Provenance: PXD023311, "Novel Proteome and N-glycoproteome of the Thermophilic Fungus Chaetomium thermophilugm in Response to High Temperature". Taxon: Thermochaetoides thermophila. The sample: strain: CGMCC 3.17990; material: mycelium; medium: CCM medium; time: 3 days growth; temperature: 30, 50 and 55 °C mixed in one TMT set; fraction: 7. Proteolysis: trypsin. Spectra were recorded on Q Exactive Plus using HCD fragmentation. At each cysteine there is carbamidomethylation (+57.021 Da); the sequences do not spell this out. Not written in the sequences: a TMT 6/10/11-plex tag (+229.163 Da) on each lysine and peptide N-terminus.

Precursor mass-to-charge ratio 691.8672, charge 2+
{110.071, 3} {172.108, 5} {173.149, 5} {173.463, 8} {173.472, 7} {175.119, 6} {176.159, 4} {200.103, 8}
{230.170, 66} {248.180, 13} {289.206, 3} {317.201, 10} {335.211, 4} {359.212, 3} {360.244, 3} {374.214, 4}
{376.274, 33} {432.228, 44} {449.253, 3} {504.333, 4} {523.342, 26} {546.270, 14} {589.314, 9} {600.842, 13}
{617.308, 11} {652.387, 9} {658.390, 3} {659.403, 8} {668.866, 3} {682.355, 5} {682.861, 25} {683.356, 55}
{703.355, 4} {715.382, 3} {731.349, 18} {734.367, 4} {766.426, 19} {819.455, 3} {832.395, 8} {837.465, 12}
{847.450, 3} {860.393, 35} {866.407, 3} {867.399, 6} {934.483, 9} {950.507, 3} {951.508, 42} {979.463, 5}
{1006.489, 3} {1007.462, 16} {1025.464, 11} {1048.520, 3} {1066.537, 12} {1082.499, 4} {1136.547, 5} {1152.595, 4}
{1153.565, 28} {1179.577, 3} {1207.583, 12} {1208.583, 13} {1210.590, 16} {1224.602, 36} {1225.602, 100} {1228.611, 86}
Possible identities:
1) SDNANEFK | confident
Modified residues: only the fixed ones | Molecular formula: C54[13C]8H97N13[15N]2O20 | Theoretical neutral mass: 1381.7243 Da | Precursor error: -3.2 ppm | Share of listed intensity explained: 52% | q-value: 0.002 | Protein match: Ran-specific GTPase-activating protein 1-like protein (CTHT_0026550, G0S6K6) | Residues: 196-203 | Precursor neutral mass: 1381.720 Da | Peptide ends: one end was not made by the enzyme
Peak identities: [(230.170, "whole tag"), (289.206, "a1"), (317.201, "b1"), (376.274, "y1"), (432.228, "b2"), (523.342, "y2"), (546.270, "b3"), (589.314, "a4"), (617.308, "b4"), (652.387, "y3"), (682.861, "precursor-H2O²⁺"), (683.356, "precursor-NH3²⁺"), (703.355, "a5"), (731.349, "b5"), (766.426, "y4"), (819.455, "y5-H2O"), (832.395, "a6"), (837.465, "y5"), (860.393, "b6"), (934.483, "y6-NH3"), (951.508, "y6"), (979.463, "a7"), (1007.462, "b7"), (1048.520, "y7-H2O"), (1066.537, "y7")]